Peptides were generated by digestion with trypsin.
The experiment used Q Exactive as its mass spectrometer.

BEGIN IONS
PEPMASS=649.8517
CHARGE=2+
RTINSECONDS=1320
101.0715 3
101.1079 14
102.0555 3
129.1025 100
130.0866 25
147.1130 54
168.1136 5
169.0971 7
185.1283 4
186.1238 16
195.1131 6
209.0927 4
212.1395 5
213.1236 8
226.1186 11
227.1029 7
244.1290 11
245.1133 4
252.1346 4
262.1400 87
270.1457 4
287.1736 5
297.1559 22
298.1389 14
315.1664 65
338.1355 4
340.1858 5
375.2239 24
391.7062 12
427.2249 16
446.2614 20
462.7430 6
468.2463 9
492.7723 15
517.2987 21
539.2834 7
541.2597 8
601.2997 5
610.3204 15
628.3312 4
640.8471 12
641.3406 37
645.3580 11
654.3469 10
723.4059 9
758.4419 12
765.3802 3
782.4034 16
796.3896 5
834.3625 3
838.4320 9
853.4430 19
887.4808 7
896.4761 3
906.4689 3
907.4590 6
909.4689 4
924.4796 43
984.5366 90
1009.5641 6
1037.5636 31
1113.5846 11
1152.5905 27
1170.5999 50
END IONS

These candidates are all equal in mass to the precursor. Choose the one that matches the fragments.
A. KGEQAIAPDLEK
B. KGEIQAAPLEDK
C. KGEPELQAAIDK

Answer: C
In terms of matched b and y ions, the counts are 9 for A, 11 for B and 24 for C.

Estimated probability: 0.99
Ions assigned: 147.1130 y1 +K, 262.1400 y2 +D, 375.2239 y3 +I, 446.2614 y4 +A, 517.2987 y5 +A, 645.3580 y6 +Q, 758.4419 y7 +L, 887.4808 y8 +E, 984.5366 y9 +P, 492.7723 y9²⁺, 1113.5846 y10 +E, 1170.5999 y11 +G, 186.1238 b2 +KG, 315.1664 b3 +E, 541.2597 b5 +PE, 654.3469 b6 +L, 782.4034 b7 +Q, 391.7062 b7²⁺, 853.4430 b8 +A, 427.2249 b8²⁺, 924.4796 b9 +A, 462.7430 b9²⁺, 1037.5636 b10 +I, 1152.5905 b11 +D, 129.1025 y1-H2O, 130.0866 y1-NH3, 244.1290 y2-H2O, 245.1133 y2-NH3, 628.3312 y6-NH3, 168.1136 b2-H2O, 169.0971 b2-NH3, 297.1559 b3-H2O, 298.1389 b3-NH3, 765.3802 b7-NH3, 906.4689 b9-H2O, 907.4590 b9-NH3, 101.1079 a1, 287.1736 a3, 896.4761 a9, 1009.5641 a10, 640.8471 parent-H2O²⁺, 641.3406 parent-NH3²⁺, 185.1283 internal AI, 209.0927 internal EP-H2O, 227.1029 internal EP, 340.1858 internal PEL, 468.2463 internal PELQ, 539.2834 internal PELQA, 610.3204 internal PELQAA, 101.0715 Imm-Q, 102.0555 Imm-E